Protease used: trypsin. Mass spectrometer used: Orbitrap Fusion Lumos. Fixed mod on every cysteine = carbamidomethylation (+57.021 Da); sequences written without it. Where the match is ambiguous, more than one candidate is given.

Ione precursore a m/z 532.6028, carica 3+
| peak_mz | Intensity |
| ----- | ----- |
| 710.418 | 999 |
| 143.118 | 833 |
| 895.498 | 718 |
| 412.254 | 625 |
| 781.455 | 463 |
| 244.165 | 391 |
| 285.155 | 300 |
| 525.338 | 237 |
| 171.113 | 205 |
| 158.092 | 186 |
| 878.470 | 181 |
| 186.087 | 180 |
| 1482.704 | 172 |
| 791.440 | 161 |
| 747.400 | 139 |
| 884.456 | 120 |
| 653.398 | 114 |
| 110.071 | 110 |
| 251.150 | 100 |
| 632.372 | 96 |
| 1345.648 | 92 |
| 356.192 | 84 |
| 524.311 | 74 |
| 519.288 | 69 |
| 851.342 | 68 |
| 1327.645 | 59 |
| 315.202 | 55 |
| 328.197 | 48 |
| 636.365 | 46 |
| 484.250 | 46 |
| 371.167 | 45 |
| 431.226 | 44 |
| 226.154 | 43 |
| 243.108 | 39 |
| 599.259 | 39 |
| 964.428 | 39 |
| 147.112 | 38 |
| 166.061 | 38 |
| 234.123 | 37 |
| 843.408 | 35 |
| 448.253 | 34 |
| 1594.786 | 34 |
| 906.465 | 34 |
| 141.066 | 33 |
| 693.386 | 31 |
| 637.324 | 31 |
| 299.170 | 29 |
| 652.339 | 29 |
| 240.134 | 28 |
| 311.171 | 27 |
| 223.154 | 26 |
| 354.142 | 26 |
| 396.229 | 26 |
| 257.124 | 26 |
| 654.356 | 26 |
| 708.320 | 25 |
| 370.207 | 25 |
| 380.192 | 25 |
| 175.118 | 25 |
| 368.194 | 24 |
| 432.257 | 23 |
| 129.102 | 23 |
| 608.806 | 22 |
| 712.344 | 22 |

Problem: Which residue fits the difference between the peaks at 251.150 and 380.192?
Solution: It works out to 129.042, which fits glutamate (E) (residue mass 129.043).

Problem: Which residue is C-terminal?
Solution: Arginine [R].

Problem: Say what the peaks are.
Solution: y1-NH3 at 158.092 | y13 at 1482.704 | y7 at 747.400 | y8 at 884.456 | Imm-H at 110.071 | b2 at 251.150 | y6 at 632.372 | y12 at 1345.648 | y5 at 519.288 | y12-H2O at 1327.645 | y3-NH3 at 328.197 | b8 at 964.428 | a2 at 223.154 | b3 at 380.192 | y1 at 175.118 | y4 at 432.257 | y11^2+ at 608.806 | b6 at 712.344

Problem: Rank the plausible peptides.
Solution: LHEFNAHDLSSVAR
Conf.: high, 99%
Other contenders: none close

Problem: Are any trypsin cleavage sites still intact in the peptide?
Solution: No missed cleavages.

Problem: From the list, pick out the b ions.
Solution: b2, b3, b6 and b8.